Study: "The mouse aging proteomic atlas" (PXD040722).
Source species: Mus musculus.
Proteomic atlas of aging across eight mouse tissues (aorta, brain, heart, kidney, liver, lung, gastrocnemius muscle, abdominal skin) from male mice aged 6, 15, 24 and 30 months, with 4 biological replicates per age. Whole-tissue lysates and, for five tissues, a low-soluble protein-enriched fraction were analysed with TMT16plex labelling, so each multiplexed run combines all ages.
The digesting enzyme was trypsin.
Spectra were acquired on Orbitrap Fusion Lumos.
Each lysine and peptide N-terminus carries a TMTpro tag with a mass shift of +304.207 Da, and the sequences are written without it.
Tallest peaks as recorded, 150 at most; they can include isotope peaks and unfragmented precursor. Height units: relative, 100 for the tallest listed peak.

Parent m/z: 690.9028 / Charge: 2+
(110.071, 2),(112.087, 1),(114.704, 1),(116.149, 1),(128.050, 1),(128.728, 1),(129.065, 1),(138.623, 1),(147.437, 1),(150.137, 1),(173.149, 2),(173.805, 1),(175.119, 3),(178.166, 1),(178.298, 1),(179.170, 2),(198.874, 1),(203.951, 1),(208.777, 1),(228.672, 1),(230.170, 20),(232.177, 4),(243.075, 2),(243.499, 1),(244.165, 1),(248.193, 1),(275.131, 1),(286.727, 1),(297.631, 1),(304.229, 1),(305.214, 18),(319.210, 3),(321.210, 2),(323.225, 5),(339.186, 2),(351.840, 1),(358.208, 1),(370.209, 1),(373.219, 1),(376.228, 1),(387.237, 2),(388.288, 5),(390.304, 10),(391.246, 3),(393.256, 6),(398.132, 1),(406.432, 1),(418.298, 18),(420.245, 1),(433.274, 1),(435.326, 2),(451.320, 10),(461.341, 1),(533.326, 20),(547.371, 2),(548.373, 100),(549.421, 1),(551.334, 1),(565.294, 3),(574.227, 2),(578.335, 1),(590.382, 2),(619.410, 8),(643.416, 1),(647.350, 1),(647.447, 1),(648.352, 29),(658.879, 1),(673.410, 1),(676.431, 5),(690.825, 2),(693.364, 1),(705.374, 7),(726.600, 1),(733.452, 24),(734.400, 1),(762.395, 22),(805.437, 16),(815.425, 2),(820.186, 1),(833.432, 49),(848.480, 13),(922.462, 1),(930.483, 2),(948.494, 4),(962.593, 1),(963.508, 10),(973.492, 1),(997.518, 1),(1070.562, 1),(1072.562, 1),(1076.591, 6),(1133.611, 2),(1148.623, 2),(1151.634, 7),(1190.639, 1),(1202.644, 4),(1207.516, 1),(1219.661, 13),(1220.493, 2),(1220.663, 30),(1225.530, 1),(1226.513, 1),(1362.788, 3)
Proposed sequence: LDDGGAPK
Probability correct: 99%
Next best: none found
Elemental formula: C48[13C]14H103N11[15N]4O19 | Calculated monoisotopic mass: 1379.7906 Da | Share of listed intensity explained: 65% | Cleavages seen: 7 of 7 | Protein's organism: Mus musculus | Measured neutral mass: 1379.791 Da | Order taken from the database: none
Marked peaks:
| m/z | ion |
|---|---|
| 129.065 | internal-GA |
| 305.214 | whole tag |
| 390.304 | a1 |
| 418.298 | b1 |
| 451.320 | y1 |
| 533.326 | b2 |
| 548.373 | y2 |
| 619.410 | y3 |
| 648.352 | b3 |
| 676.431 | y4 |
| 705.374 | b4 |
| 733.452 | y5 |
| 734.400 | a5 |
| 762.395 | b5 |
| 805.437 | a6 |
| 815.425 | b6-H2O |
| 833.432 | b6 |
| 848.480 | y6 |
| 930.483 | b7 |
| 963.508 | y7 |